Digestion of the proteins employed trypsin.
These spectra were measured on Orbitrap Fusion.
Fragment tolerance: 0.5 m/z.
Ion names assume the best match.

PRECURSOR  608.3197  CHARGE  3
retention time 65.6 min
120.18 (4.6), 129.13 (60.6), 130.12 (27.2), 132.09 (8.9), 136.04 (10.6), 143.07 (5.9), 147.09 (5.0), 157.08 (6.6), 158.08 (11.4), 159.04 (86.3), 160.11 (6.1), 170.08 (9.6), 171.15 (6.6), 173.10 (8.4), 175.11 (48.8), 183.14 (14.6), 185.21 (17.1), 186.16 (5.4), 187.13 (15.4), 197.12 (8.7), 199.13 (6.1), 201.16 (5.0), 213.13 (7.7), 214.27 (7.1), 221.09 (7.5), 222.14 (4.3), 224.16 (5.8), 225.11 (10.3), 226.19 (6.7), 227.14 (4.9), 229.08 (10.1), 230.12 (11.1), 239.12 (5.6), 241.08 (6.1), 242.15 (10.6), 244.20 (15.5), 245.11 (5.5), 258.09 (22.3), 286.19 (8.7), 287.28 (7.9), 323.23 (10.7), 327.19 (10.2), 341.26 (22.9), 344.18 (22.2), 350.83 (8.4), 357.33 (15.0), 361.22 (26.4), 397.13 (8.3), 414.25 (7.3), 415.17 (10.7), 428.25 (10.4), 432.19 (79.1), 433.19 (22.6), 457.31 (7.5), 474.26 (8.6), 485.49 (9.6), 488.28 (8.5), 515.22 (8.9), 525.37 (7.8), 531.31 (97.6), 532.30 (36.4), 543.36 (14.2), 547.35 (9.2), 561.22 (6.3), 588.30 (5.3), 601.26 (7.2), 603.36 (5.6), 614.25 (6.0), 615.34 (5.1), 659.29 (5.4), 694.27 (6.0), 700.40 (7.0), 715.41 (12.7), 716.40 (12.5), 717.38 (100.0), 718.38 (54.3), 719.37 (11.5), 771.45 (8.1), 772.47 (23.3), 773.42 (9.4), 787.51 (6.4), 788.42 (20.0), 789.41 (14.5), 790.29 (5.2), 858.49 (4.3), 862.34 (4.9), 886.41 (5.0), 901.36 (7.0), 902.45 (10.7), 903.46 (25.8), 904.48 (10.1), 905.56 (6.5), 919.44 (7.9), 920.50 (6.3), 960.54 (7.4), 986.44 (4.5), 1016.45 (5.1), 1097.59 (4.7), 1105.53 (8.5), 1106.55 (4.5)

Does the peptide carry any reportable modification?
No.

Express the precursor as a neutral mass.
1821.937 Da, from (m/z − 1.00728) × 3.

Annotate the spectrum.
{"175.11": "y1", "474.26": "y3", "286.19": "y4++", "715.41": "y6", "903.46": "y8", "960.54": "y9", "1097.59": "y10", "862.34": "y16++", "432.19": "b8++", "158.08": "y1-NH3", "902.45": "b9-H2O", "129.13": "a2", "244.20": "a3", "159.04": "imm. W", "904.48": "y8 isotope"}

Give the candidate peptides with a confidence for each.
1. VGDELVIHGSTGSPWLR 0.98

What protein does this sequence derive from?
Pyridoxamine 5'-phosphate oxidase-related, FMN-binding protein (MSMEI_4848, I7G6H0), residues 55 to 71.

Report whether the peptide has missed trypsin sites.
It has none.